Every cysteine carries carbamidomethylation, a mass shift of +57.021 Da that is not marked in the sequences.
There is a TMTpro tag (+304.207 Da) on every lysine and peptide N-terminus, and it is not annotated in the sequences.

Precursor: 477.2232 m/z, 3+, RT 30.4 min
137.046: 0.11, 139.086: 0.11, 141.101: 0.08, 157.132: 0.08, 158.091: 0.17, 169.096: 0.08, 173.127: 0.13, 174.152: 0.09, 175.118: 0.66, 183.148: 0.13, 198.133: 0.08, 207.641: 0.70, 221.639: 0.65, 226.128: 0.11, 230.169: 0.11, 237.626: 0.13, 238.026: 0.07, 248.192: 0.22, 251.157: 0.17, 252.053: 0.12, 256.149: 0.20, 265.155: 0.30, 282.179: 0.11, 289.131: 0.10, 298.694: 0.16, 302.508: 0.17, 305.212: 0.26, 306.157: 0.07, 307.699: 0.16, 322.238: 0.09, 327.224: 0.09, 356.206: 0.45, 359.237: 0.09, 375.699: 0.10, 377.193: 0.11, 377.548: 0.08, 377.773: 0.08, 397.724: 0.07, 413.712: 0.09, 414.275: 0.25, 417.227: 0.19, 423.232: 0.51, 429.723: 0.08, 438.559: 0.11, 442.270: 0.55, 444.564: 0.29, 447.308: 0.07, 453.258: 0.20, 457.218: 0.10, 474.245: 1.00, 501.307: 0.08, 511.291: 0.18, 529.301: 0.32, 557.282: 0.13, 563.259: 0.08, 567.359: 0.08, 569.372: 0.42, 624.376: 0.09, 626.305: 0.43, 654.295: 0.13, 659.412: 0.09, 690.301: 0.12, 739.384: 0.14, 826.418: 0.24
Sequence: HSIS(+79.97)M(+15.99)PAMR - confident, 98%
Mods: phosphorylation on S4 and oxidation on M5
Formula: C50[13C]7H98N15[15N]2O19PS2
Precursor error: -7.1 ppm
Observed mass: 1428.648 Da
Order not fixed by the main ion series: I3-M5
Explained peaks: 141.101 -> internal PA-CO; 158.091 -> y1-NH3; 169.096 -> internal PA; 175.118 -> y1; 221.639 -> b1(2+); 237.626 -> y4(2+); 256.149 -> b2-H2O(2+); 265.155 -> b2(2+); 289.131 -> y2-NH3; 305.212 -> whole tag; 306.157 -> y2; 356.206 -> b4-H3PO4(2+); 377.193 -> y3; 414.275 -> a1; 429.723 -> b5-H3PO4(2+); 442.270 -> b1; 444.564 -> parent-H3PO4(3+); 457.218 -> y4-NH3; 474.245 -> y4; 501.307 -> a2; 511.291 -> b2-H2O; 529.301 -> b2; 557.282 -> y5-CH4SO; 624.376 -> b3-H2O; 690.301 -> y6-H3PO4

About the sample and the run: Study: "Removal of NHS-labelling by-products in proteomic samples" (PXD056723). Species listed for the study: Homo sapiens and Bos taurus. Experimental condition: strain: Expi293; material: cell line tryptic peptides; treatment: pooled quench conditions; extract: phosphopeptide enriched (Zr IMAC); pooled channels: Tris, hydroxylamine, methylamine quench. Protease for the digest: trypsin. Instrument: Orbitrap Ascend, HCD.